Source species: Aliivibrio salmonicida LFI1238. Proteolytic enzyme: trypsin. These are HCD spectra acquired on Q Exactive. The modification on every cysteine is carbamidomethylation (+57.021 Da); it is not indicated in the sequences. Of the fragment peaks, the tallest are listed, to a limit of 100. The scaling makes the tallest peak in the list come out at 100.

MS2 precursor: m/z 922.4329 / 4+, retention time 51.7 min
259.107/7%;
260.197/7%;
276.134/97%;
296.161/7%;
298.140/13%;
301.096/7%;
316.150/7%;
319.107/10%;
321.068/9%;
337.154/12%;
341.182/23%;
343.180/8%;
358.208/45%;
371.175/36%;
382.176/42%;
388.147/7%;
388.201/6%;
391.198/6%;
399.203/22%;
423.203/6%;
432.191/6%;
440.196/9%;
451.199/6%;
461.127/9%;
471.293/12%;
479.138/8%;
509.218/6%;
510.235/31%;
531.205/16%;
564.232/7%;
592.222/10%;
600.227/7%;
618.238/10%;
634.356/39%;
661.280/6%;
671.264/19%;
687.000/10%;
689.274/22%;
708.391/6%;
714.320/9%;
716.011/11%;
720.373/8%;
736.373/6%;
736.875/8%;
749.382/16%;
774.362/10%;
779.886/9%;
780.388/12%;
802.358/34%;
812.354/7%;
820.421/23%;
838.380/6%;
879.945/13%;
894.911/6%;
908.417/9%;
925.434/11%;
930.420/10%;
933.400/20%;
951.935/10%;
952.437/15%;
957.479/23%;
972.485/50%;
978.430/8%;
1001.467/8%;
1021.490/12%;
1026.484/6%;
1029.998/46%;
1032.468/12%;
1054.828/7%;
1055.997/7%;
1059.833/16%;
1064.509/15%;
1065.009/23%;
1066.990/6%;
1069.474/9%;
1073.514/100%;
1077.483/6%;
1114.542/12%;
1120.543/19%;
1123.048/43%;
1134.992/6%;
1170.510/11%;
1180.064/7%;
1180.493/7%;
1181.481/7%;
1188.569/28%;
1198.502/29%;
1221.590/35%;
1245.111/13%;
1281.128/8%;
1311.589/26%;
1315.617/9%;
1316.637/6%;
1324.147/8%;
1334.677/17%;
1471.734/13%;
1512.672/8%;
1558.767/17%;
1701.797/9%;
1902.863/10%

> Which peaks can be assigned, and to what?
| m/z | ion |
|---|---|
| 358.208 | y_3+ +NPK |
| 471.293 | y_4+ +L |
| 634.356 | y_5+ +Y |
| 749.382 | y_6+ +D |
| 820.421 | y_7+ +A |
| 957.479 | y_8+ +H |
| 1120.543 | y_9+ +Y |
| 1221.590 | y_10+ +T |
| 1334.677 | y_11+ +L |
| 1471.734 | y_12+ +H |
| 736.373 | y_12++ |
| 1558.767 | y_13+ +S |
| 779.886 | y_13++ |
| 879.945 | y_15++ +SL |
| 972.485 | y_17++ +GQ |
| 1029.998 | y_18++ +N[Deamidated] |
| 687.000 | y_18+++ |
| 1073.514 | y_19++ +S |
| 716.011 | y_19+++ |
| 1123.048 | y_20++ +V |
| 1188.569 | y_21++ +M |
| 1245.111 | y_22++ +L |
| 1324.147 | y_24++ +SA |
| 1059.833 | y_28+++ |
| 382.176 | b_3+ +SFF |
| 510.235 | b_4+ +Q |
| 720.373 | b_6+ +PL |
| 1198.502 | b_10+ |
| 1311.589 | b_11+ +L |
| 341.182 | y_3-NH3+ |
| 1021.490 | y_18-NH3++ |
| 1064.509 | y_19-H2O++ |
| 1065.009 | y_19-NH3++ |
| 1114.542 | y_20-NH3++ |
| 1180.064 | y_21-NH3++ |
| 1180.493 | b_10-H2O+ |
| 1181.481 | b_10-NH3+ |
| 1170.510 | a_10+ |
| 276.134 | internal-FQ |
| 301.096 | internal-CSA-H2O |
| 319.107 | internal-CSA |
| 321.068 | internal-CC |
| 371.175 | internal-PLC |
| 388.147 | internal-SN[Deamidated]GQ |
| 391.198 | internal-YLN |
| 423.203 | internal-FFQ |
| 432.191 | internal-CSAL |
| 479.138 | internal-CCSA |
| 531.205 | internal-PLCC |
| 618.238 | internal-PLCCS |
| 689.274 | internal-PLCCSA |
| 736.875 | y_12++ isotope |
| 780.388 | y_13++ isotope |

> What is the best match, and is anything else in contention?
{"SFFQPLCCSALMVSN[Deamidated]GQSLSHLTYHADYLNPK": "98%"}

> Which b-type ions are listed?
b3, b4, b6, b10 and b11.